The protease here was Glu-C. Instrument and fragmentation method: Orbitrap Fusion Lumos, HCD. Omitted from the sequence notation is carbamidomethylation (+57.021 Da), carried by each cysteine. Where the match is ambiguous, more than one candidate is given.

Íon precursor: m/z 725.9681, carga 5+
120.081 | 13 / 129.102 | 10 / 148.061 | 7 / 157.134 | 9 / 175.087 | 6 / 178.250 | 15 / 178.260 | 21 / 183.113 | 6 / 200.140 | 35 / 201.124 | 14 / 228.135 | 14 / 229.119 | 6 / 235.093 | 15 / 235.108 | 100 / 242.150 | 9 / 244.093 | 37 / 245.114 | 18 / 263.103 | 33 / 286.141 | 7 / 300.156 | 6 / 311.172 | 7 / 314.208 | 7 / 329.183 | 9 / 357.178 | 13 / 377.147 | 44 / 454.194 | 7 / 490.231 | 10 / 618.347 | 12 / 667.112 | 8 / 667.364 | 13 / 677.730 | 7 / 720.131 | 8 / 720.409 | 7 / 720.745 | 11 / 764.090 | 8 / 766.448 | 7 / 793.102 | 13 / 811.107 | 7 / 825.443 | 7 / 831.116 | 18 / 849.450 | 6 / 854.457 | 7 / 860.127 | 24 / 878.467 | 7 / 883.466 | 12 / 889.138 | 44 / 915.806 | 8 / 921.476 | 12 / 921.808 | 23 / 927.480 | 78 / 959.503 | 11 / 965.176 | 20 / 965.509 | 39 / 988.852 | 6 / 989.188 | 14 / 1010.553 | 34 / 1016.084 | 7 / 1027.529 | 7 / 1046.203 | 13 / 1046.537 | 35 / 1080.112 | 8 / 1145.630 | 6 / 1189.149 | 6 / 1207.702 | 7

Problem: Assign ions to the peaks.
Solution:
235.108: a2
927.480: y25^3+
889.138: y24^3+
377.147: b3
965.509: y26^3+ isotope
244.093: GDA internal
1046.537: y29^3+ isotope
200.140: NL-CO internal
263.103: b2
860.127: y23^3+
965.176: y26^3+
831.116: y22^3+
235.093: y2
989.188: y27^3+ isotope
228.135: NL internal
201.124: LD-CO internal
120.081: immonium F
357.178: LGDA internal
793.102: y21^3+
1046.203: y29^3+
618.347: y6
720.745: y19^3+ isotope
490.231: b4
242.150: IQ internal
1080.112: y19^2+
764.090: y20^3+
1016.084: y18^2+
286.141: LGD internal
677.730: y18^3+
720.409: y19^3+
148.061: y1
1145.630: y20^2+
1189.149: y21^2+
229.119: LD internal
300.156: DAL internal
988.852: y27^3+

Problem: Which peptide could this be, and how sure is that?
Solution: DFNLGDALDSSNSMQTIQKTTTRRIVDGKVVSE
Confidence: 99%
Next best: none close